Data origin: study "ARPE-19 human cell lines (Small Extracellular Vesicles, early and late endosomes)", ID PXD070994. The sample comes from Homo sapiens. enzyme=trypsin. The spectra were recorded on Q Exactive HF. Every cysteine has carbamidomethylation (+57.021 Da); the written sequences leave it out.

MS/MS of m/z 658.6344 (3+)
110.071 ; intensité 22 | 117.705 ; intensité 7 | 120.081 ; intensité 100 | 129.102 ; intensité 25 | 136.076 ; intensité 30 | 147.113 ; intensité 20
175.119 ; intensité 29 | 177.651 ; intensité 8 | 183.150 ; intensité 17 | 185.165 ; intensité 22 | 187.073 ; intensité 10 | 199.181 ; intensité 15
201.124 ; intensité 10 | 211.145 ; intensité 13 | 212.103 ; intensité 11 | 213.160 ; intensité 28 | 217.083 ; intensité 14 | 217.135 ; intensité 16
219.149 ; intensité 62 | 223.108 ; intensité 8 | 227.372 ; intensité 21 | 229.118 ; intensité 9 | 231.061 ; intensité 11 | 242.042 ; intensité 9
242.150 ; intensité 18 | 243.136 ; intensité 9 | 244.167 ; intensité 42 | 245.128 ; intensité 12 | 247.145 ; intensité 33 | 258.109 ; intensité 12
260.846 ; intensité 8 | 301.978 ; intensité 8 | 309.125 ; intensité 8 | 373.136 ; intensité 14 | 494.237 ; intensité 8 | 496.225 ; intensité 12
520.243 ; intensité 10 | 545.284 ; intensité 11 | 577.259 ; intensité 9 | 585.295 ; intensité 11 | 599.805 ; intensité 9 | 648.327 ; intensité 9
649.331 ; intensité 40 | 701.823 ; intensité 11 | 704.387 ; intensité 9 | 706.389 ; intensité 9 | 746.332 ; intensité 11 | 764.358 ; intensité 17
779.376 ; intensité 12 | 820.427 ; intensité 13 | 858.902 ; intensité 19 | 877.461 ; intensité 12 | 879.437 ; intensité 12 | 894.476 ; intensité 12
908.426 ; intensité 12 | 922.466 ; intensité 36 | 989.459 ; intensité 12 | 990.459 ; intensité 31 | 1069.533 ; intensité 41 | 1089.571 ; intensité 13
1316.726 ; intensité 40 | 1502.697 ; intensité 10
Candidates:
  (fo)-GTADVTHDLQEMKEESR: 70%
  GT(fo)ADVTHDLQEMKEESR: 15%
Same sequence; the site is what is uncertain.
Neutral mass: 1972.881 Da
Peak annotations for the leading candidate: 110.071 -> imm(H), 175.119 -> y1, 187.073 -> b2, 245.128 -> y2-17, 258.109 -> b3, 373.136 -> b4, 520.243 -> y4, 648.327 -> y5, 779.376 -> y6, 858.902 -> y14(2+), 908.426 -> y7, 1502.697 -> y12